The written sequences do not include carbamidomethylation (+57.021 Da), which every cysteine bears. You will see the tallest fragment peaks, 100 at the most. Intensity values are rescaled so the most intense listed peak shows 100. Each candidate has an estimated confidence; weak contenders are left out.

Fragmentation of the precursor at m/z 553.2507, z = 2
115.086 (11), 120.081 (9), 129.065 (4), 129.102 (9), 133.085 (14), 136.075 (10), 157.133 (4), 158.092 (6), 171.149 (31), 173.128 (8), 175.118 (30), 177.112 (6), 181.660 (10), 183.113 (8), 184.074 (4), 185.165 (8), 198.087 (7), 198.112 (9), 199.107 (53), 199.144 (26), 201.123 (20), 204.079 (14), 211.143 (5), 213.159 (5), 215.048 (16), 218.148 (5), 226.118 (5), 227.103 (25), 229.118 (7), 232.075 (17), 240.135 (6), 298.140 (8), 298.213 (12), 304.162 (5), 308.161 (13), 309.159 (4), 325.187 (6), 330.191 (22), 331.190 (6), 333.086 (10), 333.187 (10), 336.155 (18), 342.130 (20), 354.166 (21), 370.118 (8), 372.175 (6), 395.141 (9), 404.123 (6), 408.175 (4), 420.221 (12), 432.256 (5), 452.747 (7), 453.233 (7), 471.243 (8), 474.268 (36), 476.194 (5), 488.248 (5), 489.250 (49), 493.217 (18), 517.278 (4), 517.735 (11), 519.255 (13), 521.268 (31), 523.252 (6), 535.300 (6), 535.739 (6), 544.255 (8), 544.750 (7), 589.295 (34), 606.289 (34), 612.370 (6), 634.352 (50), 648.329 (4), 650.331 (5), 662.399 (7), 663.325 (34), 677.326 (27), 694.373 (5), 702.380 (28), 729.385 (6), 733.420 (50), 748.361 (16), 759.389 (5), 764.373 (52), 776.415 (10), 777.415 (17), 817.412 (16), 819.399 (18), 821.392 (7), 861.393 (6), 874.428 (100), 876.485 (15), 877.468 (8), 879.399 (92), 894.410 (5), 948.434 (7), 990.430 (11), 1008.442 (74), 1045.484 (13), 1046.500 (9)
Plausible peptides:
- ACGDIDGLER, probability 0.99
Formula: C43H72N14O18S | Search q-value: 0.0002 | Protein match: tRNA-2-methylthio-N(6)-dimethylallyladenosine synthase (miaB, P9WK05) | Neutral mass: 1104.487 Da
Annotated peaks: 175.118 = y1 +R | 304.162 = y2 +E | 474.268 = y4 +GL | 589.295 = y5 +D | 702.380 = y6 +I | 817.412 = y7 +D | 874.428 = y8 +G | 517.735 = y9²⁺ +C | 232.075 = b2 +AC | 404.123 = b4 +GD | 158.092 = y1-NH3 | 204.079 = a2
Probable second peptide in the scan: VVVVGGTPEAAASTNER [z=3] - 199.144 = b2 | 298.213 = b3 | 519.255 = y4 | 606.289 = y5 | 612.370 = b7 | 677.326 = y6 | 748.361 = y7 | 819.399 = y8 | 948.434 = y9

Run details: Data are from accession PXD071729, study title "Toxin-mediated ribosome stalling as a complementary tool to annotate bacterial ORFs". Sampled organism(s): Mycobacterium tuberculosis H37Rv. The protease here was trypsin. Instrument = Orbitrap Eclipse.